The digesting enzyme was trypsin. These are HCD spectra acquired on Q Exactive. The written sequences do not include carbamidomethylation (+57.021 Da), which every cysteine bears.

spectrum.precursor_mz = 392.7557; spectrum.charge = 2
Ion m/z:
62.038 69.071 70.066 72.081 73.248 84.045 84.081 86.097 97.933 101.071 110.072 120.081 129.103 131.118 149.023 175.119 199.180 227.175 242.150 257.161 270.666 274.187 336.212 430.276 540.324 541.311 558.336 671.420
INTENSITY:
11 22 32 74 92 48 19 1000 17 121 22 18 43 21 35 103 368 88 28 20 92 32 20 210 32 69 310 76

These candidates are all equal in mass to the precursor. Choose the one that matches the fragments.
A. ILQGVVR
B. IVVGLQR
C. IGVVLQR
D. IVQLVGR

Selected: A, ILQGVVR. Match counts for b and y ions: 7 for A, 3 for B, 3 for C and 3 for D.

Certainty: 0.85
Lower-ranked matches: LLQGVVR (confidence 0.15)
Fragment ions for the first candidate: y1 (175.119), y2 (274.187), y4 (430.276), y5 (558.336), y6 (671.420), y6++ (336.212), b2 (227.175), y2-NH3 (257.161), y5-NH3 (541.311), a2 (199.180), internal LQ (242.150), Imm-V (72.081), Imm-Q-NH3 (84.045), Imm-L/I (86.097), Imm-Q (101.071)